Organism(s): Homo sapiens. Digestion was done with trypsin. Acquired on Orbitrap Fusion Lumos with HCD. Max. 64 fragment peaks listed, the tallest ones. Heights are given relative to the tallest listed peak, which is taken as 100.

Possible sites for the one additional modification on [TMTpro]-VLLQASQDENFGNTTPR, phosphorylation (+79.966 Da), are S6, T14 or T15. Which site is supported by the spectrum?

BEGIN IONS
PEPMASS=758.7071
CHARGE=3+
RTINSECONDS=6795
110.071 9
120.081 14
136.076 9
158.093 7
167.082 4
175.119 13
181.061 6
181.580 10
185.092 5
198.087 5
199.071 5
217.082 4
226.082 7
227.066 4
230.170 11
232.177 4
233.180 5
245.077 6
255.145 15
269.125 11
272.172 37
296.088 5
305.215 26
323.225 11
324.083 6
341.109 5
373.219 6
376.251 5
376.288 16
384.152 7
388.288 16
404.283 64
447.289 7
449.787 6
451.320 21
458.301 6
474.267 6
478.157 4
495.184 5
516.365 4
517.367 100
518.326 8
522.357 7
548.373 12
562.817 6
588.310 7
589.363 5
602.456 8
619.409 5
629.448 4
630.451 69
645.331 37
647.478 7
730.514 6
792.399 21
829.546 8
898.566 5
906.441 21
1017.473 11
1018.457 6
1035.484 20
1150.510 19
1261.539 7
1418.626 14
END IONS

Compatible with y6 at 645.331, y7 at 792.399 and y8 at 906.441: S6. Not compatible: T14. With the modification on S6 there is a fit to y6 at 645.331, y7 at 792.399 and y8 at 906.441; with it on T15 there is not. The modification sits at S6, so the peptide is [TMTpro]-VLLQAS[Phospho]QDENFGNTTPR.

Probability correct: 99%
Peak labels:
120.081 immonium F
158.093 y1-NH3
175.119 y1
217.082 int(DE-CO)
227.066 int(DE-H2O)
245.077 int(DE)
255.145 y2-NH3
272.172 y2
305.215 tag ion
373.219 y3
376.288 a1
404.283 b1
474.267 y4
517.367 b2
588.310 y5
602.456 a3
630.451 b3
645.331 y6
792.399 y7
829.546 b5
898.566 b6-H3PO4
906.441 y8
1017.473 y9-H2O
1018.457 y9-NH3
1035.484 y9
1150.510 y10
1261.539 y11-NH3
1418.626 y13-H3PO4